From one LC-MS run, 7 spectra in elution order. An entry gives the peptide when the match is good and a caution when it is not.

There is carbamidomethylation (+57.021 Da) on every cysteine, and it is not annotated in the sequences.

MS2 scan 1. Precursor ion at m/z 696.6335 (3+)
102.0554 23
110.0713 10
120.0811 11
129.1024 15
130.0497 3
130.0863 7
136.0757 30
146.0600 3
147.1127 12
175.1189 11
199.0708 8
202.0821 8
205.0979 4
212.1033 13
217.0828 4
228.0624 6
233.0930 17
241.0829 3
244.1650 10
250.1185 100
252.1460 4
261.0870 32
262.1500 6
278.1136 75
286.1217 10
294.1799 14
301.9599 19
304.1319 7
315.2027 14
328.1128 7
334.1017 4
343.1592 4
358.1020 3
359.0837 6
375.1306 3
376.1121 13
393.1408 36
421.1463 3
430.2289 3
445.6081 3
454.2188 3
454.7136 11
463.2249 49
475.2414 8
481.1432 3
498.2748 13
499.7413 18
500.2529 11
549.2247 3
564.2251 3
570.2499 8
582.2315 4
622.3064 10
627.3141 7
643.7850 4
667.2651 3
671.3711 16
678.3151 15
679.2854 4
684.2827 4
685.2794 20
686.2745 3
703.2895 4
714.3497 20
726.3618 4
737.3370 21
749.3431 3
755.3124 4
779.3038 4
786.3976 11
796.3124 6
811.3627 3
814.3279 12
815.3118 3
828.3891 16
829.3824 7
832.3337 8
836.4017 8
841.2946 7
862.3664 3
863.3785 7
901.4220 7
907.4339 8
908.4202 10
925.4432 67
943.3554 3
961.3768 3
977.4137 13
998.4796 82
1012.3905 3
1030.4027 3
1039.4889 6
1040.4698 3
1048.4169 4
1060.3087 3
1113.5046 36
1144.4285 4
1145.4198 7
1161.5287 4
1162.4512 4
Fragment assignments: 102.0554 is a(1), 120.0811 is Imm-F, 129.1024 is y(1)-H2O, 130.0863 is y(1)-NH3, 147.1127 is y(1), 199.0708 is b(2)-H2O, 217.0828 is b(2), 286.1217 is b(5)-NH3++, 294.1799 is y(2), 454.2188 is y(8)-H2O++, 454.7136 is y(8)-NH3++, 463.2249 is y(8)++, 498.2748 is y(4), 570.2499 is b(5)-H2O, 627.3141 is y(5), 685.2794 is b(6)-H2O, 703.2895 is b(6), 714.3497 is y(6), 811.3627 is y(7)-NH3, 814.3279 is b(7)-H2O, 815.3118 is b(7)-NH3, 828.3891 is y(7), 832.3337 is b(7), 907.4339 is y(8)-H2O, 908.4202 is y(8)-NH3, 925.4432 is y(8), 943.3554 is b(8)-H2O, 961.3768 is b(8), 1030.4027 is b(9)-H2O, 1039.4889 is y(9), 1048.4169 is b(9), 1144.4285 is b(10)-H2O, 1145.4198 is b(10)-NH3, 1162.4512 is b(10)
Assignment: ESKNEDEESNPNSEGFFK picked at isotope +1
Match confidence: 0.99
Molecular formula: C87H127N23O37
Monoisotopic mass: 2085.8763 Da
Cleavages seen: 12 of 17
Stretches of unproven order: E1-S2, K3-D6, G15-F16

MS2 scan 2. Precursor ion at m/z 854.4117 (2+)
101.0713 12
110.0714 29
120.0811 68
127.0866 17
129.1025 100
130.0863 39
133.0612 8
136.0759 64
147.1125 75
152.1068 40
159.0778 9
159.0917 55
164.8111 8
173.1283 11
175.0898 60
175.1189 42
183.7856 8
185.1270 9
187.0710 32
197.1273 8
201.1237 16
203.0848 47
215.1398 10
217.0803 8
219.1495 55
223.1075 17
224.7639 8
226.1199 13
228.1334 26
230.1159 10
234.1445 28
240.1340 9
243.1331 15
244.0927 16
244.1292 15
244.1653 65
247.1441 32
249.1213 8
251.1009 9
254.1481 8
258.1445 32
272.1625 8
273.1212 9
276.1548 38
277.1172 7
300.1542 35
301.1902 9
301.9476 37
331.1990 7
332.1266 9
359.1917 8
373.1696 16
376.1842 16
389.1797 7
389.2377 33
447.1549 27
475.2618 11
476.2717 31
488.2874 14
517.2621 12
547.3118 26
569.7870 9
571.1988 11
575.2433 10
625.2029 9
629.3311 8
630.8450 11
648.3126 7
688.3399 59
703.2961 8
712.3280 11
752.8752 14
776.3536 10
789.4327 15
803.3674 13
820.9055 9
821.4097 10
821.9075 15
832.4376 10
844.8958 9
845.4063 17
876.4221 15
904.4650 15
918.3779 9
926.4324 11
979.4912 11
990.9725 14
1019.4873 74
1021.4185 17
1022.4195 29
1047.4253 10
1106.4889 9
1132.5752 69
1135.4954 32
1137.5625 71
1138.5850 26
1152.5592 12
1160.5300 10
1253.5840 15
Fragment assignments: 129.1025 is y(1)-H2O, 130.0863 is y(1)-NH3, 147.1125 is y(1), 175.0898 is a(2), 203.0848 is b(2), 254.1481 is int IAS-H2O, 258.1445 is y(2)-H2O, 272.1625 is int IAS, 276.1548 is y(2), 332.1266 is b(3), 373.1696 is int EDK, 389.2377 is y(3), 447.1549 is b(4), 476.2717 is y(4), 547.3118 is y(5), 575.2433 is b(5), 630.8450 is y(11)++, 688.3399 is b(6), 752.8752 is y(13)++, 789.4327 is y(7), 803.3674 is b(7), 844.8958 is precursor-H2O++, 845.4063 is precursor-NH3++, 904.4650 is y(8), 918.3779 is b(8), 1019.4873 is y(9), 1047.4253 is b(9), 1132.5752 is y(10), 1160.5300 is b(10)
Assignment: AMEDKIDDEIASLEK picked at isotope +1
Match confidence: 0.99
Molecular formula: C71H119N17O29S
Monoisotopic mass: 1705.8080 Da
Cleavages seen: 13 of 14
Stretches of unproven order: A1-M2

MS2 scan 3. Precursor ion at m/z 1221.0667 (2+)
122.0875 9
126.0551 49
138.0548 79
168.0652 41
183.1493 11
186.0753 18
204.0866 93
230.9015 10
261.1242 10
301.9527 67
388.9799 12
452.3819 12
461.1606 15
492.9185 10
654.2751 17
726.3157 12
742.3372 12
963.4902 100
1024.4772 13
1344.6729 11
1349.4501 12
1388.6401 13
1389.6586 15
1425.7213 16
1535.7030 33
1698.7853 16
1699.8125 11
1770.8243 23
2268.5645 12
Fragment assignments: 461.1606 is b(5), 654.2751 is b(7)-NH3, 742.3372 is b(8), 963.4902 is y(8), 1388.6401 is y(11), 1535.7030 is y(12), 1698.7853 is y(13)
Assignment: DSSGNPIAYFYFDPYSRPSEK picked at isotope +1
Match confidence: 0.90
Molecular formula: C112H154N26O36
Monoisotopic mass: 2439.1019 Da
Cleavages seen: 5 of 20
Stretches of unproven order: D1-N5, P6-A8, Y11-D13, P14-K21

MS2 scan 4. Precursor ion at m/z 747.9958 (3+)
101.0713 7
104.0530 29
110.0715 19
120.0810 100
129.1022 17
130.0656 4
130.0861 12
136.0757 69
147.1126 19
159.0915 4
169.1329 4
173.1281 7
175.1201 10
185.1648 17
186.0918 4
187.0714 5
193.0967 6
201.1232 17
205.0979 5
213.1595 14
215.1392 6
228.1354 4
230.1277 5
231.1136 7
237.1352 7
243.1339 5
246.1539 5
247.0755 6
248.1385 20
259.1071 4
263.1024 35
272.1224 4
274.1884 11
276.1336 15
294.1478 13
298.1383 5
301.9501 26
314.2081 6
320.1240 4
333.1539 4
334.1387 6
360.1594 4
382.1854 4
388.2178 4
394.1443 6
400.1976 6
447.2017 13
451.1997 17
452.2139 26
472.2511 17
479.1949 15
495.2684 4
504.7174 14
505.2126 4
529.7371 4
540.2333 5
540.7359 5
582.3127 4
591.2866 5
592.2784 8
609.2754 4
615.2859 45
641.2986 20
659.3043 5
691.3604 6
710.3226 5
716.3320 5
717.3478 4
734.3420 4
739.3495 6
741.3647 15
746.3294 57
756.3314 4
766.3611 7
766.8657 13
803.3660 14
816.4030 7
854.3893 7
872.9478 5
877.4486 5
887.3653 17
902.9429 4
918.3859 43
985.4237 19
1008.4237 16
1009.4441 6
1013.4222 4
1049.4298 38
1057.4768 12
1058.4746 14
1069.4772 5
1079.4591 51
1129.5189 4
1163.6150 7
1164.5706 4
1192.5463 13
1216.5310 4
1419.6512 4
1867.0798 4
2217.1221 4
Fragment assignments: 104.0530 is Imm-M, 110.0715 is Imm-H, 120.0810 is Imm-F, 129.1022 is y(1)-H2O, 130.0861 is y(1)-NH3, 136.0757 is Imm-Y, 147.1126 is y(1), 187.0714 is int DA, 237.1352 is b(2), 247.0755 is int MD, 263.1024 is int FD, 294.1478 is y(2), 334.1387 is int FDA, 360.1594 is int LMD, 382.1854 is b(3)-H2O, 388.2178 is y(4)-CH4SO, 394.1443 is int MFD, 400.1976 is b(3), 447.2017 is b(7)++, 452.2139 is y(4), 504.7174 is b(8)++, 540.2333 is b(9)++, 540.7359 is b(9)++ M+1, 615.2859 is b(5), 716.3320 is y(6), 746.3294 is b(6), 803.3660 is y(7), 854.3893 is y(8)-CH4SO, 918.3859 is y(8), 985.4237 is y(9)-CH4SO, 1008.4237 is b(8), 1049.4298 is y(9), 1079.4591 is b(9), 1192.5463 is b(10), 1216.5310 is y(11)-NH3
Assignment: HVYTNMFDALMDSTYSAM(ox)K picked at isotope +1
Match confidence: 0.99
Molecular formula: C97H145N23O32S3
Monoisotopic mass: 2239.9588 Da
Cleavages seen: 14 of 18
Stretches of unproven order: H1-V2, T4-N5, T14-Y15, S16-A17

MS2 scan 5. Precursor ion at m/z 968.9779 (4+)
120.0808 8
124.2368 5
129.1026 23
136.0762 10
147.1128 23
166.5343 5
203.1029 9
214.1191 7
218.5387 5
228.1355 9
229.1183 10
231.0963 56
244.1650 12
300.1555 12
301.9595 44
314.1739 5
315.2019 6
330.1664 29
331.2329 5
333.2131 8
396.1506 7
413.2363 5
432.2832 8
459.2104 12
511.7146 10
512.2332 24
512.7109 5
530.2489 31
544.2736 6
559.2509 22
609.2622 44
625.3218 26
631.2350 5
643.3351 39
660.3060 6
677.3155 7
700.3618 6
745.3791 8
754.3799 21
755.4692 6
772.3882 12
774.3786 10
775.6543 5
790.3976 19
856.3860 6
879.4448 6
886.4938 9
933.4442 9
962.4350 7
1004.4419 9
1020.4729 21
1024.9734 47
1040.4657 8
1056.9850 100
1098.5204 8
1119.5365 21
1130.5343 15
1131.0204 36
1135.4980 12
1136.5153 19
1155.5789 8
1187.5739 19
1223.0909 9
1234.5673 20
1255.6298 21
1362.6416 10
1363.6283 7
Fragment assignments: 129.1026 is y(1)-H2O, 147.1128 is y(1), 244.1650 is y(2), 315.2019 is y(3), 511.7146 is b(10)++, 559.2509 is y(5)-H2O, 609.2622 is b(6), 933.4442 is y(8), 1020.4729 is y(9), 1119.5365 is y(10), 1135.4980 is b(11), 1234.5673 is b(12), 1255.6298 is y(23)++, 1362.6416 is b(13)
Assignment: HADGDIPNDSLVQPSPSLPDKEIEVVVSENLM(ox)DAPK picked at isotope +1
Match confidence: 0.85
Molecular formula: C166H267N43O61S
Monoisotopic mass: 3870.8833 Da
Cleavages seen: 11 of 35
Stretches of unproven order: H1-I6, P7-S10, P14-V26, E29-D33

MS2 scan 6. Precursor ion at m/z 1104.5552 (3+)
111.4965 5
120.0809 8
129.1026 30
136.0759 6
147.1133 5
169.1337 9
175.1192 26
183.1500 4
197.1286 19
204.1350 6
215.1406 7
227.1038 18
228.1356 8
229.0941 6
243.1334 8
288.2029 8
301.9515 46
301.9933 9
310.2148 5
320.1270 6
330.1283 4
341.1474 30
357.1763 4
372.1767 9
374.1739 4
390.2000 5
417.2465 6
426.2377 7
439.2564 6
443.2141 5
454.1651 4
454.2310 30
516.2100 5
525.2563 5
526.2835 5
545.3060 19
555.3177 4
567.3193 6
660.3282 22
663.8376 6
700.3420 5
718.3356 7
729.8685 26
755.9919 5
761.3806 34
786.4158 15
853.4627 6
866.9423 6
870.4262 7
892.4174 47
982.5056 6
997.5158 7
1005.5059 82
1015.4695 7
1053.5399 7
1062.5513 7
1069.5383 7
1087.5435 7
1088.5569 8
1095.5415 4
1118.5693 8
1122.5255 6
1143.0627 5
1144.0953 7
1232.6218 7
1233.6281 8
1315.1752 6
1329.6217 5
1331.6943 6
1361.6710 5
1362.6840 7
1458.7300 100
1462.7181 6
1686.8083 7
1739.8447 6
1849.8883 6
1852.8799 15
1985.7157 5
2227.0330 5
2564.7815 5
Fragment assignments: 136.0759 is Imm-Y, 175.1192 is y(1), 215.1406 is int EI-CO, 227.1038 is int PE, 228.1356 is int NI, 243.1334 is int EI, 288.2029 is y(2), 341.1474 is int PEN, 357.1763 is int DQL, 417.2465 is y(3), 454.2310 is b(4)-NH3, 545.3060 is y(4), 567.3193 is b(5)-NH3, 660.3282 is y(5), 729.8685 is y(12)++, 761.3806 is y(6), 786.4158 is y(13)++, 870.4262 is b(16)++, 892.4174 is y(7), 1005.5059 is y(8), 1069.5383 is b(10)-H2O, 1087.5435 is b(10), 1118.5693 is y(9), 1232.6218 is y(10), 1233.6281 is y(10) M+1, 1361.6710 is y(11), 1362.6840 is b(13), 1458.7300 is y(12), 1686.8083 is y(14), 1739.8447 is b(16), 1849.8883 is y(15)
Assignment: VKDQLDTTSVTSSVYDLPENILMTDQEIR picked at isotope +1
Match confidence: 0.98
Molecular formula: C141H232N36O53S
Monoisotopic mass: 3309.6286 Da
Cleavages seen: 17 of 28
Stretches of unproven order: V1-V10, T11-S13

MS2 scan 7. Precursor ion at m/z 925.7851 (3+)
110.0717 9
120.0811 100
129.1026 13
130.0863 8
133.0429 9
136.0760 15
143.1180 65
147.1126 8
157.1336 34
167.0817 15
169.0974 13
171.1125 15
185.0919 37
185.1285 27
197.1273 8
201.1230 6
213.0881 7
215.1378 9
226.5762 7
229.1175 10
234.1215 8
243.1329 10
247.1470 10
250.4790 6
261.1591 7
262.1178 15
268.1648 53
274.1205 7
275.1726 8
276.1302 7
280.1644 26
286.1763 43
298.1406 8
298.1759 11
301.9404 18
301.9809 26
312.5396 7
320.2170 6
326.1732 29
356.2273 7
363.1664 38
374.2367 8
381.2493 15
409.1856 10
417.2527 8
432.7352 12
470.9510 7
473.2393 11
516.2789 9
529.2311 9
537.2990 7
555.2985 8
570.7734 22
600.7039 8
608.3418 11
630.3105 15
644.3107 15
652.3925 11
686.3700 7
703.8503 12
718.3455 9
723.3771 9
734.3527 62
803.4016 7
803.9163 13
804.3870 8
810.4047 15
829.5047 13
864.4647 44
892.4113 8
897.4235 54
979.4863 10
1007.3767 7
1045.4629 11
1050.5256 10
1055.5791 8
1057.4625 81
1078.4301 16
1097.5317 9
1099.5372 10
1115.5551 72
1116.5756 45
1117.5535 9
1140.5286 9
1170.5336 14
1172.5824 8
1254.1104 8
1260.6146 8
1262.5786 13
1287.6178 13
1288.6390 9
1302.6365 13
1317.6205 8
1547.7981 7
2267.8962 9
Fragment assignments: 110.0717 is Imm-H, 120.0811 is Imm-F, 129.1026 is y(1)-H2O, 130.0863 is y(1)-NH3, 133.0429 is Imm-C(cam), 136.0760 is Imm-Y, 143.1180 is a(2), 147.1126 is y(1), 171.1125 is b(2), 268.1648 is b(3), 280.1644 is int PSL-H2O, 298.1759 is int PSL, 356.2273 is y(3)-H2O, 363.1664 is int AYQ, 374.2367 is y(3), 409.1856 is int NFF, 516.2789 is int PSLFA, 529.2311 is y(9)++, 537.2990 is y(4), 608.3418 is y(5), 723.3771 is y(6), 810.4047 is y(7), 897.4235 is y(8), 1057.4625 is y(9), 1170.5336 is y(10), 1254.1104 is y(21)++, 1302.6365 is y(22)++, 1317.6205 is y(11)
Assignment: AVPSLFAPHFENFFICSSDAYQVK picked at isotope +1
Match confidence: 0.65
Also possible: AVPSLFAPHFEN(deam)FFICSSDAYQVK (prob. 0.30)
The 1 Da shift has two readings: isotope or deamidation.

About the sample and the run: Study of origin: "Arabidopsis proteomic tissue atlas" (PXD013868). Species of origin: Arabidopsis thaliana. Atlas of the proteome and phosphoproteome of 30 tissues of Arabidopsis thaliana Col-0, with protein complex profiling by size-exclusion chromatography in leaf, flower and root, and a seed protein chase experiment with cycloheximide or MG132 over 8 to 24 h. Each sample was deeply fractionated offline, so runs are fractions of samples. Digestion was done with trypsin. Spectra from Q Exactive HF, fragmentation method HCD.